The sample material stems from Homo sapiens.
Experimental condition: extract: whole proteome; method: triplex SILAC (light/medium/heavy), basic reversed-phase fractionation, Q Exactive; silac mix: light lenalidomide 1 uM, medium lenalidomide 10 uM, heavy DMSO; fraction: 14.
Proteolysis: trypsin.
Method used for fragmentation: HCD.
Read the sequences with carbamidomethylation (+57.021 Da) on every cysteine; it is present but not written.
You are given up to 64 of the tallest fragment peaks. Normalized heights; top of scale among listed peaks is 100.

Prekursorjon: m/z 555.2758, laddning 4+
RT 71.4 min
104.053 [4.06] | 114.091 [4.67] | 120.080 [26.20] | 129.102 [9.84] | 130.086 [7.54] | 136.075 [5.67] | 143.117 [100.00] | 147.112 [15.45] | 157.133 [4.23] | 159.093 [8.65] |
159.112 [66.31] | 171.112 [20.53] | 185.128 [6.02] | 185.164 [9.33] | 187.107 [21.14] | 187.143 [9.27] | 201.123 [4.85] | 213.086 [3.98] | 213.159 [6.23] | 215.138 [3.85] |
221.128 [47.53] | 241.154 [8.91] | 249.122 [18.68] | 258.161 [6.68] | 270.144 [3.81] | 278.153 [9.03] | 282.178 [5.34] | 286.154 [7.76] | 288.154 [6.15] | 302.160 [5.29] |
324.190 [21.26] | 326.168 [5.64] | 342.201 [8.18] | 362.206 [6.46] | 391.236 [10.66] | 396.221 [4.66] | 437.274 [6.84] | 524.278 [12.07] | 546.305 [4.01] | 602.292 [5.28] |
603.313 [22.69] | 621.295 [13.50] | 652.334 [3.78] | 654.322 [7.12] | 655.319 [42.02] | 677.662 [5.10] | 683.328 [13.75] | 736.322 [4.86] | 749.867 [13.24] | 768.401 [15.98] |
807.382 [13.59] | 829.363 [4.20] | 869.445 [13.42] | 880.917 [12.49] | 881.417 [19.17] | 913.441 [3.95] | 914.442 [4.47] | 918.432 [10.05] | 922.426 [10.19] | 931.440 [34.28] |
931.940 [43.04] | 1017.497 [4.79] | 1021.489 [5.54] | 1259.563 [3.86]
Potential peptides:
* GLSVTFDGKREDYFPDLMK - 99%
PTMs: none
Formula: C100H152N24O31S
Mass error: -1.6 ppm
Explained intensity: 70%
Species: Homo sapiens
Stretches of unproven order: G1-L2, G8-D12, Y13-F14, P15-D16
Peak identities:
imm M: 104.053
imm F: 120.080
y1-H2O: 129.102
y1-NH3: 130.086
imm Y: 136.075
a2: 143.117
y1: 147.112
int(SV-CO): 159.112
b2: 171.112
int(SV): 187.107
int(LS): 201.123
int(PD): 213.086
int(TF-CO): 221.128
int(TF): 249.122
int(SVT-H2O): 270.144
y2: 278.153
int(SVT): 288.154
y5^2: 302.160
int(PDL): 326.168
y3: 391.236
y5: 603.313
y15^3: 621.295
y16^3: 654.322
y17^3: 683.328
y12^2: 749.867
y13^2: 807.382
y14^2: 880.917
y14^2 13C: 881.417
y7: 913.441
y7 13C: 914.442
y15-H2O^2: 922.426
y15^2: 931.440
y15^2 13C: 931.940